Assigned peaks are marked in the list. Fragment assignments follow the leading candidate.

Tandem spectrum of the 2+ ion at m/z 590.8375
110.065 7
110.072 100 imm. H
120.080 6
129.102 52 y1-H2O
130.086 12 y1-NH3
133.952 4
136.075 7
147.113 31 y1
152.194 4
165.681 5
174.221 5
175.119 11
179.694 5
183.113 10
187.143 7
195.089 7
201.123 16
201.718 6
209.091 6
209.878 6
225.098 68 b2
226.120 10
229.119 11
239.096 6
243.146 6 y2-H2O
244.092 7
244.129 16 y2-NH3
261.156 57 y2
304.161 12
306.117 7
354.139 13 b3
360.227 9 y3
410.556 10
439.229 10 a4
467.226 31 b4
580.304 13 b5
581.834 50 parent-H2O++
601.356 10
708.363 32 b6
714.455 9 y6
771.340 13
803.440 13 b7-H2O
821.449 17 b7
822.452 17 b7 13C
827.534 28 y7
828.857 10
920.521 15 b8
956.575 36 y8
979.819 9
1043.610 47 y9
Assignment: HSELIQLVNK
Conf.: confident, 99%
Mods: none | Chemical formula: C52H89N15O16 | Calculated monoisotopic mass: 1179.6612 Da | Precursor error: -0.6 ppm | Intensity explained: 76% | From protein: Mitochondrial disaggregase (CLPB, Q9H078) | Protein positions: 573-582 | Neutral mass: 1179.660 Da | Stretches of unproven order: none

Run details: The sample material stems from Homo sapiens. The fragmentation method was HCD.